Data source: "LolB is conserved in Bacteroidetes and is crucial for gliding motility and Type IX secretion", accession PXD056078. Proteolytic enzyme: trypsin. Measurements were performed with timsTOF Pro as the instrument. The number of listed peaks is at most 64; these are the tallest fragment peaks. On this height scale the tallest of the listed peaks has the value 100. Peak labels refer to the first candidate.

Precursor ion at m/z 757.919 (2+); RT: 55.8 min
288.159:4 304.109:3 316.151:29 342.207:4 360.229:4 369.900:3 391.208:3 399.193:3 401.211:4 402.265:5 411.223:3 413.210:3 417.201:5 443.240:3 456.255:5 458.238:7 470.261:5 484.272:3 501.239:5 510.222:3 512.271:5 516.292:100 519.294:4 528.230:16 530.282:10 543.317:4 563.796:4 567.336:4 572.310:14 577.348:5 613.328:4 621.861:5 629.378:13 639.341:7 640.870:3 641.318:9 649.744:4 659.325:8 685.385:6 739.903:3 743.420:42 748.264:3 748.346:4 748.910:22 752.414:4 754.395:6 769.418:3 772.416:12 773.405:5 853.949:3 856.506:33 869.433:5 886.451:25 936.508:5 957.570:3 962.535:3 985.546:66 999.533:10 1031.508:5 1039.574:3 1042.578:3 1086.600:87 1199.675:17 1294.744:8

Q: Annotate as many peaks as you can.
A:
m/z 516.29: y4
m/z 629.38: y5 +I
m/z 743.42: y6 +N
m/z 856.51: y7 +L
m/z 985.55: y8 +E
m/z 1086.60: y9 +T
m/z 1199.68: y10 +L
m/z 316.15: b3 +SDL
m/z 530.28: b5 +LT
m/z 659.33: b6 +E
m/z 772.42: b7 +L
m/z 886.45: b8 +N
m/z 999.53: b9 +I
m/z 484.27: y8-H2O++
m/z 1294.74: y11-H2O
m/z 411.22: b4-H2O
m/z 512.27: b5-H2O
m/z 641.32: b6-H2O
m/z 754.40: b7-H2O
m/z 869.43: b8-NH3
m/z 288.16: a3
m/z 748.91: p-H2O++
m/z 470.26: int ELNI

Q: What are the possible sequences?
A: SDLLTELNIPFPR (very high, 99%)